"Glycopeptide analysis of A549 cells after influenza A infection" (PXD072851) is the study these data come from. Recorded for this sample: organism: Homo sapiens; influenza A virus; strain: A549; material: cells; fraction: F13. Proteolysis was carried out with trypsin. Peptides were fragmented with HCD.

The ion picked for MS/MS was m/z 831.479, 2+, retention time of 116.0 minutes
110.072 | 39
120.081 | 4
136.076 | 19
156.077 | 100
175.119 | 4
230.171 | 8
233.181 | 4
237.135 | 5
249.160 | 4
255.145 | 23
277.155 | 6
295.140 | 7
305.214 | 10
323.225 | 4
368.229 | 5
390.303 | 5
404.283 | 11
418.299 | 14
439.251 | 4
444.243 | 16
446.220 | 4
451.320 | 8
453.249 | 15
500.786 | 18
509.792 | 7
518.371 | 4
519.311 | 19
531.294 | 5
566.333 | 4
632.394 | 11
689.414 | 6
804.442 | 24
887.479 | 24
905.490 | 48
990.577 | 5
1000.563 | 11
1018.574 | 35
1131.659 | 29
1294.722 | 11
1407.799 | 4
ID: [+304.2071]-VDIGDTIIYLVH (almost certain, 99%)
Modifications: a TMTpro tag on the N-terminus; Formula: C71[13C]7H125N15[15N]2O22; Explained intensity: 78%
Matched peaks:
y1	156.077
y2	255.145
y3	368.229
y4	531.294
b1	404.283
b2	519.311
b3	632.394
b4	689.414
b5	804.442
b6	905.490
b7	1018.574
b8	1131.659
b9	1294.722
b10	1407.799
y2-H2O	237.135
b6-H2O	887.479
b7-H2O	1000.563
a7	990.577
internal IY-CO	249.160
internal IY	277.155
immonium H	110.072
immonium Y	136.076
tag ion	305.214